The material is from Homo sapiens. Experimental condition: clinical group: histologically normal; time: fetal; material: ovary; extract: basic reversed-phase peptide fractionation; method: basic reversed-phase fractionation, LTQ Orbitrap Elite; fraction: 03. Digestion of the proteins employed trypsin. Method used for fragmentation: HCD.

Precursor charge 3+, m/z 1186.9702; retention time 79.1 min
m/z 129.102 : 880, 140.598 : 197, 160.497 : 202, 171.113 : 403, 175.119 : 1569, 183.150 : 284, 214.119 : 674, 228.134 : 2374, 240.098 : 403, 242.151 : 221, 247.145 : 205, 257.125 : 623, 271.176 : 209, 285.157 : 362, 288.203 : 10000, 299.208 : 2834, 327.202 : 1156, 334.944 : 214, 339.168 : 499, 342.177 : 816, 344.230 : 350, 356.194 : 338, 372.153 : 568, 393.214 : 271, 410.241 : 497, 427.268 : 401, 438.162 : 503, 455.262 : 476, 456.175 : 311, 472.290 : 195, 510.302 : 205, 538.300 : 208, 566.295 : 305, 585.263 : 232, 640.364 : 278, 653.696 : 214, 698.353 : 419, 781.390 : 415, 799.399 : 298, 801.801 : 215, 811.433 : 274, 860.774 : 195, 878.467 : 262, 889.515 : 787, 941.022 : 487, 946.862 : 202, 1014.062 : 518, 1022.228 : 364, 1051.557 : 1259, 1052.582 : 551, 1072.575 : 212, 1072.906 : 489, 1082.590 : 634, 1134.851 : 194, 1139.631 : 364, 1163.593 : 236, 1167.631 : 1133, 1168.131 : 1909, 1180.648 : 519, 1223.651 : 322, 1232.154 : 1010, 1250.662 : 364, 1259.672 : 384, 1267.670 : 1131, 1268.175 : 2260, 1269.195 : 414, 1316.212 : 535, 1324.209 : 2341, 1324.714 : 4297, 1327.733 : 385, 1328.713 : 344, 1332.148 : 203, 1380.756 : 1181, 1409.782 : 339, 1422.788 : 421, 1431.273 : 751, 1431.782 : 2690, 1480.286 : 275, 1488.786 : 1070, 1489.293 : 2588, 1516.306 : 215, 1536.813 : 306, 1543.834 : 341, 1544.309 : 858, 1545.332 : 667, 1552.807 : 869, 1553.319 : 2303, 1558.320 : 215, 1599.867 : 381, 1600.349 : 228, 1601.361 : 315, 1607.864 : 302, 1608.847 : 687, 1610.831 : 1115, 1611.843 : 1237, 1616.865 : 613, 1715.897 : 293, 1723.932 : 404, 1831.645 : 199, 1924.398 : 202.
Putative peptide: IGGVQQDTILAEGLHFRIPWFQYPIIYDIR
Confidence: high
Lower-ranked matches: nothing close
Mods: none; Elemental formula: C169H252N42O43; Calculated monoisotopic mass: 3557.8823 Da; Error: +1.8 ppm; Bonds covered: 21 of 29; Protein: Prohibitin-2 (PHB2, Q99623); Residues: 55-84; Taxon: Homo sapiens; Observed mass: 3557.889 Da; Order not shown by the fragments: I1-G2, G13-L14, F16-R17, P19-F21, P24-I26, Y27-D28
Explained peaks: y2 288.20, y21(2+)+i 1324.71, a4 299.21, b25-H2O(2+) 1431.78, y24(2+)+i 1489.29, b3 228.13, y21(2+) 1324.21, y25(2+)+i 1553.32, y20(2+)+i 1268.18, y18(2+)+i 1168.13, y1 175.12, y12+i 1611.84, y22(2+) 1380.76, b4 327.20, y18(2+) 1167.63, y20(2+) 1267.67, y12 1610.83, y24(2+) 1488.79, y19(2+) 1232.15, y25(2+) 1552.81, y25-NH3(2+) 1544.31, int GGVQ 342.18, y7 889.52, y23(2+) 1431.27, int GGV 214.12, y16(2+) 1082.59, int QQ 257.13, y26(2+) 1616.87, int QQD 372.15, y8 1052.58, y9 1180.65, y15(2+) 1014.06, b5 455.26, y23-NH3(2+) 1422.79, b7 698.35, b8-H2O 781.39, y13 1723.93, b2 171.11, a5 427.27, int GVQ 285.16, y25-H2O(2+) 1543.83, int VQQ 356.19, y19-NH3(2+) 1223.65, y4 566.30, y26-H2O(2+) 1607.86, b8 799.40, y24-NH3(2+) 1480.29, y9-NH3 1163.59, y2-NH3 271.18